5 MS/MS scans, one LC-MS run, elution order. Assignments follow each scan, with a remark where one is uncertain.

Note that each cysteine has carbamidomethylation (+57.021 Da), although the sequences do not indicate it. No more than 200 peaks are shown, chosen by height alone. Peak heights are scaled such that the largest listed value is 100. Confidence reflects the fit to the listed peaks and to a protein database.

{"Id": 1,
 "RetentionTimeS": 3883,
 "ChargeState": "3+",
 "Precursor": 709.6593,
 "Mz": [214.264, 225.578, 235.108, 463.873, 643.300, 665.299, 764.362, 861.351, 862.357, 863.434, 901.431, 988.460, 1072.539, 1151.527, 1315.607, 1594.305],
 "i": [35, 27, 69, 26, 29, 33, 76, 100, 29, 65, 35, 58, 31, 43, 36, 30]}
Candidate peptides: {"DFVGHSM(ox)ALYSSDEYFLK at M+2": "60%"}
Peaks accounted for:
235.108  a2
861.351  b8
862.357  b8 isotope
901.431  y7
988.460  y8
1151.527  y9

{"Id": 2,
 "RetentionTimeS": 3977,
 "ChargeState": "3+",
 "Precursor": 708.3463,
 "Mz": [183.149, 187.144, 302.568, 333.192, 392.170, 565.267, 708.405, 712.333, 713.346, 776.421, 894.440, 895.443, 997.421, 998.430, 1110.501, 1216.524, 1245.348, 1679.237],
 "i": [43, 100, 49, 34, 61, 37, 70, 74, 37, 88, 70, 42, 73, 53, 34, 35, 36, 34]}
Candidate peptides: {"AHNLEFISVLNDDGTFNSK at M+2": "60%"}
Peaks accounted for:
565.267  b5
712.333  b6
894.440  b8-H2O
895.443  b8-H2O isotope
997.421  y9
998.430  y9 isotope
1110.501  y10

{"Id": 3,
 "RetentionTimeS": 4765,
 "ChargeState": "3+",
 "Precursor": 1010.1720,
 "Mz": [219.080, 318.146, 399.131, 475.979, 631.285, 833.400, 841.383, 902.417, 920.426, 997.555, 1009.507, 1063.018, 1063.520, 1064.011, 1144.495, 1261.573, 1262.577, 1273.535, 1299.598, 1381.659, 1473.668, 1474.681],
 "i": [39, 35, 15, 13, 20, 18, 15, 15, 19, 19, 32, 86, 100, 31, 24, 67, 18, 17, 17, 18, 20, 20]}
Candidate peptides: not identified

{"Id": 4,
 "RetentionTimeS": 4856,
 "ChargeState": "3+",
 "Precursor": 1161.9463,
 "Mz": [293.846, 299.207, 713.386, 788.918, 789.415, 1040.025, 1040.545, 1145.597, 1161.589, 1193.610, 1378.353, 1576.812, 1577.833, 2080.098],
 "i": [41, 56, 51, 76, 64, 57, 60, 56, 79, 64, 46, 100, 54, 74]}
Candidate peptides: {"LGKIEETFFGAPIPLYEPIESGEKDNIFISK at M+2": "60%"}
Peaks accounted for:
299.207  b3
713.386  int. PIPLYE
788.918  y14²⁺
789.415  y14²⁺ isotope
1040.025  y18²⁺
1193.610  b11
1576.812  y14

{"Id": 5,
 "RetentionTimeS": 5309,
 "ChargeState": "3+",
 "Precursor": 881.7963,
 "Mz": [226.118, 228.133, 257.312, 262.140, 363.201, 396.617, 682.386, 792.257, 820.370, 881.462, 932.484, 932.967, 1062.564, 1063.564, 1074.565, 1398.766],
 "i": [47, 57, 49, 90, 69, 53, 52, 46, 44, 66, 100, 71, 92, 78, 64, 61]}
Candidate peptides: {"LGGYQFLTDLTLLDRLEAFVDDK at M+1": "60%"}
Peaks accounted for:
228.133  b3
262.140  y2
881.462  precursor³⁺
932.484  y16²⁺
1062.564  y18²⁺
1074.565  y9-H2O

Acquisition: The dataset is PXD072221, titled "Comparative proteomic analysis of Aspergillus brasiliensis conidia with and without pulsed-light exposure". The biological source of the sample is Aspergillus brasiliensis CBS 101740. Conditions of this sample: strain: CBS 101740; material: conidia; treatment: untreated control; dose: 0 J/cm2. The protease used was trypsin. Which instrument? Q Exactive HF.